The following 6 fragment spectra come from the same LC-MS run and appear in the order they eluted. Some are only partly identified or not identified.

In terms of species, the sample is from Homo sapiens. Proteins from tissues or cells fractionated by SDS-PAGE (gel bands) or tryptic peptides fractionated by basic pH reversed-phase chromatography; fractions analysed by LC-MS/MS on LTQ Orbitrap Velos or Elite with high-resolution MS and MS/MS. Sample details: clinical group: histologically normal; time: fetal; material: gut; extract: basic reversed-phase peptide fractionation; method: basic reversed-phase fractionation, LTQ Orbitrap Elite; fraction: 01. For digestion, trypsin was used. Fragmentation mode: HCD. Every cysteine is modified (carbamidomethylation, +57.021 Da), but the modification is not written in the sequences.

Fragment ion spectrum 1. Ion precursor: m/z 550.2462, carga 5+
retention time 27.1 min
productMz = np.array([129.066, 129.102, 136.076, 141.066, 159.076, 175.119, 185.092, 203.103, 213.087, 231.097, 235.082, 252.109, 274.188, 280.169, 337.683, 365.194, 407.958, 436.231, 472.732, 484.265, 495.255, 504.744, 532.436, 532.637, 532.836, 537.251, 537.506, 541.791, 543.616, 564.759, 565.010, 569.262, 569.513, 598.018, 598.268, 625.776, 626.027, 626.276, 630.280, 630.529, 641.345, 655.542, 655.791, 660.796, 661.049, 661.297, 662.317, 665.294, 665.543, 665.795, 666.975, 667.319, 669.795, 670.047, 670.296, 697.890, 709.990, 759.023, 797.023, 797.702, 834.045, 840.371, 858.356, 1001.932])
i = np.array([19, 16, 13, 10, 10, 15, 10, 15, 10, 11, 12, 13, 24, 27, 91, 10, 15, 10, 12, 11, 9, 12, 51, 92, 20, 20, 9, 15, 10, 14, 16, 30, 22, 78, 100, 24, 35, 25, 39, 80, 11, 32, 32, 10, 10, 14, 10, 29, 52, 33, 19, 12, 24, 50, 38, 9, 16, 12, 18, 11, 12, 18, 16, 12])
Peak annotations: 175.119 y1, 274.188 y2, 280.169 y4++, 337.683 y5++, 797.023 y19+++, 129.066 b2
Match: AGTEDEEEEEEGRRETPEDREVR (very likely, 90%)

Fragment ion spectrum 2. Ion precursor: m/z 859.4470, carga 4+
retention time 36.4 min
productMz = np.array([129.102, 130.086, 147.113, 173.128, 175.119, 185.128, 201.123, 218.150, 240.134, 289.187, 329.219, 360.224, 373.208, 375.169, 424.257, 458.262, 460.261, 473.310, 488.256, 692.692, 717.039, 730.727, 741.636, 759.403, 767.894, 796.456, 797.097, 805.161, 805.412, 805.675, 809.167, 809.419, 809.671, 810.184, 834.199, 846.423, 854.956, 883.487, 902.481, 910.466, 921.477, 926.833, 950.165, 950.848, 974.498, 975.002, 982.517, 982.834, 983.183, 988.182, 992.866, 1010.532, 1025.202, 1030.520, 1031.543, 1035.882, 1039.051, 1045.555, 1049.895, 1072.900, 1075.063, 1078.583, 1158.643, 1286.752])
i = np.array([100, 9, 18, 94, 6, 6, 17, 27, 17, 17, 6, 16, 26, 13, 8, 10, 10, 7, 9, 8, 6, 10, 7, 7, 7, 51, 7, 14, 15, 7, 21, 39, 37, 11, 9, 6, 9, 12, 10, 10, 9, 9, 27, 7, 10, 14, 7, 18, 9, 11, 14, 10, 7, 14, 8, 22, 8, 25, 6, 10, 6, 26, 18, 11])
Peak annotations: 147.113 y1, 218.150 y2, 289.187 y3, 360.224 y4, 473.310 y5, 809.167 y27++++, 201.123 b2, 329.219 b3, 458.262 b4, 759.403 b19+++, 797.097 b20+++, 1072.900 b27+++, 129.102 y1-H2O, 130.086 y1-NH3, 767.894 y13-NH3++, 173.128 a2, 854.956 precursor-NH3++++, 809.419 y27++++ 13C, 809.671 y27++++ 13C2
Match: TVKEEAEKPEREAKEQHQKLWEEQLAAAK picked at isotope +1 (likely, 75%); else anything else (long shot, 25%)

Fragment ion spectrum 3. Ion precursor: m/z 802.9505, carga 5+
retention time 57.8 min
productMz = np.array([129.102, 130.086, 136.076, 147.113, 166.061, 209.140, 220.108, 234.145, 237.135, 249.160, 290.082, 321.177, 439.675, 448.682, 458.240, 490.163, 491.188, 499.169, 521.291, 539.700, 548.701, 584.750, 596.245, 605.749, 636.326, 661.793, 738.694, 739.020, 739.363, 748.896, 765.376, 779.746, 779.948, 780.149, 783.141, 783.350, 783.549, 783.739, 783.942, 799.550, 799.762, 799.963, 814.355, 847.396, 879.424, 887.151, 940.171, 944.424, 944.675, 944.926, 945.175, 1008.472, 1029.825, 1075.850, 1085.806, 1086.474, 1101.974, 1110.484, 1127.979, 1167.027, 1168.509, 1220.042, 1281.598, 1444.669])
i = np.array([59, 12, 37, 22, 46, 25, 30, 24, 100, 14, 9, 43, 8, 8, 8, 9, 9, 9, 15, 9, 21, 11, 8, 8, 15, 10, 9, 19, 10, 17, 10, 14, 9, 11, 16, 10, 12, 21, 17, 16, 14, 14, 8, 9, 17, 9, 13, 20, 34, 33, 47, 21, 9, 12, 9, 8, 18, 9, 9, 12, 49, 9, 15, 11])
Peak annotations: 147.113 y1, 234.145 y2, 321.177 y3, 521.291 y5, 636.326 y6, 765.376 y7, 584.750 y10++, 738.694 y19+++, 783.141 y33^5, 237.135 b2, 491.188 b8++, 548.701 b9++, 661.793 b11++, 129.102 y1-H2O, 130.086 y1-NH3, 539.700 b9-H2O++, 596.245 b10-H2O++, 209.140 a2, 799.550 precursor-NH3^5, 136.076 imm Y
Match: VHTECCHGDLLECADDRADLAKYICENQ(deam)DSISSK (toss-up, 55%); else VHTECCHGDLLECADDRADLAKYICEN(deam)QDSISSK (long shot, 30%)
Too few site-determining ions to place the modification firmly.

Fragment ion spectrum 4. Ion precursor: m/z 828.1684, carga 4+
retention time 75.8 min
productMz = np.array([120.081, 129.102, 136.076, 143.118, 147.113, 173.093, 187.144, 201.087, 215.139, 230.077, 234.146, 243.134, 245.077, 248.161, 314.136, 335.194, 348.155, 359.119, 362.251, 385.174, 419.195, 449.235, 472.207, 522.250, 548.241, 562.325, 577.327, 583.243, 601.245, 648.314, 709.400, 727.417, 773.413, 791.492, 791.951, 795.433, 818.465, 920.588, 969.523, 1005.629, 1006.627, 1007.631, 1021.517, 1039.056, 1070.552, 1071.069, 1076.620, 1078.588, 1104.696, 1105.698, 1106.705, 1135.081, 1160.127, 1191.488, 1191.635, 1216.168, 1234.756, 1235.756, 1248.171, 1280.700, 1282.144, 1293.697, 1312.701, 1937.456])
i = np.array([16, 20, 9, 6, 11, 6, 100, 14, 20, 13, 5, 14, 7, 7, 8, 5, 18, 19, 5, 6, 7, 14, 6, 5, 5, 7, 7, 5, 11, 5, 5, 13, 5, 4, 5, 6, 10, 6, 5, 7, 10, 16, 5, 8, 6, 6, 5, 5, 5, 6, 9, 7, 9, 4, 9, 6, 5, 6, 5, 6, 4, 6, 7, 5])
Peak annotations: 147.113 y1, 234.146 y2, 335.194 y3, 449.235 y4, 562.325 y5, 709.400 y6, 773.413 y13++, 215.139 b2, 129.102 y1-H2O, 187.144 a2, 348.155 internal-SPY, 359.119 internal-NDE, 472.207 internal-LNDE, 120.081 imm F, 136.076 imm Y
Match: TLNDELEIIEGM(ox)KFDRGYISPYFINTSK (very likely, 90%)

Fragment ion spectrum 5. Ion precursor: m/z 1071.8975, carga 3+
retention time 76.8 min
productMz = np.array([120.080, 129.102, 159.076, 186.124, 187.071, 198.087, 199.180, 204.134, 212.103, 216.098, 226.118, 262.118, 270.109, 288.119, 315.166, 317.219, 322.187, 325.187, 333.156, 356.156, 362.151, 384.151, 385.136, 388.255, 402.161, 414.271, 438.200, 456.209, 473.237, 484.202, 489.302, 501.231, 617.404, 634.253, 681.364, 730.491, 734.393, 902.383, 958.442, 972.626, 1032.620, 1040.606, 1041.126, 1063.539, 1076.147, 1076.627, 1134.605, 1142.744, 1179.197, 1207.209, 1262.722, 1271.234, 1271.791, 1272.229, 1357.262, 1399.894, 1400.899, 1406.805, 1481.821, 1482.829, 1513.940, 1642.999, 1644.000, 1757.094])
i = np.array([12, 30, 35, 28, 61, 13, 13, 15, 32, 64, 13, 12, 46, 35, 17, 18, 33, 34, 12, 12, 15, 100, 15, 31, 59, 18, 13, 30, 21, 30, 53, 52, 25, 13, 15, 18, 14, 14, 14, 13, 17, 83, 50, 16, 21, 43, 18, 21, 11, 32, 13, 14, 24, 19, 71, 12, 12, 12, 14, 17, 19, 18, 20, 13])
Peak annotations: 204.134 y2, 317.219 y3, 388.255 y4, 489.302 y5, 617.404 y6, 730.491 y7, 1040.606 y19++, 187.071 b2, 288.119 b3, 402.161 b4, 501.231 b5, 129.102 y1-H2O, 186.124 y2-H2O, 270.109 b3-H2O, 384.151 b4-H2O, 385.136 b4-NH3, 484.202 b5-NH3, 159.076 a2, 473.237 a5, 198.087 internal-TN-H2O, 212.103 internal-PN, 216.098 internal-TN, 262.118 internal-GGF, 315.166 internal-TNV, 325.187 internal-PNI, 333.156 internal-GGFA, 414.271 internal-LKTA, 120.080 imm F
Match: DATNVGDEGGFAPNILENKEGLELLKTAIGK (very likely, 90%)

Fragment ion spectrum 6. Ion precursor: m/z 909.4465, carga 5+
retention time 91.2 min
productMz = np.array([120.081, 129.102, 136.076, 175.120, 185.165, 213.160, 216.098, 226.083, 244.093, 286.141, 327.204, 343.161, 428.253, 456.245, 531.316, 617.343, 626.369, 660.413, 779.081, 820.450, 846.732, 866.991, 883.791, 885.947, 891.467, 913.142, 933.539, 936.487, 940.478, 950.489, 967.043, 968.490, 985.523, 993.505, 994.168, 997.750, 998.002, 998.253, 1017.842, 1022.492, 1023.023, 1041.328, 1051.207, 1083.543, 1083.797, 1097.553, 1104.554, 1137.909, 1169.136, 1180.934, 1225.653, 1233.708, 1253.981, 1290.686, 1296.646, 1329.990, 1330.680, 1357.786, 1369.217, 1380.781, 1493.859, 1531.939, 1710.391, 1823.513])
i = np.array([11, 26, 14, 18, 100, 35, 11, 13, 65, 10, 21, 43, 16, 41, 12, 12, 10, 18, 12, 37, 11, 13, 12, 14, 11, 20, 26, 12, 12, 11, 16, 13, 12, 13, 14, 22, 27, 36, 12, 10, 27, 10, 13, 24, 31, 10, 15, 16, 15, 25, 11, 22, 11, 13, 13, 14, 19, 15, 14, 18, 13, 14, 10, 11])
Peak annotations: 175.120 y1, 660.413 y6, 820.450 y7, 933.539 y8, 531.316 y9++, 617.343 y11++, 1493.859 y13, 779.081 y20+++, 883.791 y23+++, 994.168 y26+++, 1017.842 y27+++, 1329.990 y35+++, 213.160 b2, 327.204 b3, 456.245 b4, 985.523 b9-H2O, 185.165 a2, 428.253 a4, 286.141 internal-VAD, 120.081 imm F
Match: LVNEVTEFAKTCVADESAENCDKSLHTLFGDKLCTVATLR picked at isotope +1 (very likely, 90%)